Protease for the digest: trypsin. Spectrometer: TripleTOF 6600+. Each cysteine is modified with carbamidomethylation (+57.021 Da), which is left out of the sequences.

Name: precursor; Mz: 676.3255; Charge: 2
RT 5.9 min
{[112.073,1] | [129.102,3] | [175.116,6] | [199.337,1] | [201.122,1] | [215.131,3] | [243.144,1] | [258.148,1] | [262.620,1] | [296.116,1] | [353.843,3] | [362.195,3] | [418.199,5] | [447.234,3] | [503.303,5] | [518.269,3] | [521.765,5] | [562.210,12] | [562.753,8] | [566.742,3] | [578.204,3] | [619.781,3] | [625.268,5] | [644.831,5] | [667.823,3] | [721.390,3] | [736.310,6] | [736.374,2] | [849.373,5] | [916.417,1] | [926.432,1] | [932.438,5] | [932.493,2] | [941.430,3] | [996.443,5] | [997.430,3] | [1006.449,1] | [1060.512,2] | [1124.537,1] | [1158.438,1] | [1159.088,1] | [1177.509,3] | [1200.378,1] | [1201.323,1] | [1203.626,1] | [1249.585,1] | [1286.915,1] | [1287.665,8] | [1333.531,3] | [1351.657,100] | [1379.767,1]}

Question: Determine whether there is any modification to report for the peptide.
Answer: Yes. Reportable: oxidation on M4.

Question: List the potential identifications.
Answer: INKM(ox)LSCAGADR, confident, 99%

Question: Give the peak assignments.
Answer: y1 175.116; y4 418.199; y7 736.310; y8 849.373; y9 996.443; y10 1124.537; y10^2 562.753; y11^2 619.781; b11 1177.509; y10-64 1060.512; b8-18 916.417; precursor-17^2 667.823

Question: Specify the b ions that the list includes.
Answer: b11.

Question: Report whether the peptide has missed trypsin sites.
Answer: Total missed: 1 (after K3).

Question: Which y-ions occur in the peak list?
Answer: y1, y4, y7, y8, y9, y10 and y11.

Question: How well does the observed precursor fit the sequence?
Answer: Since the calculated m/z is 676.3265, the error works out to -1.4 ppm.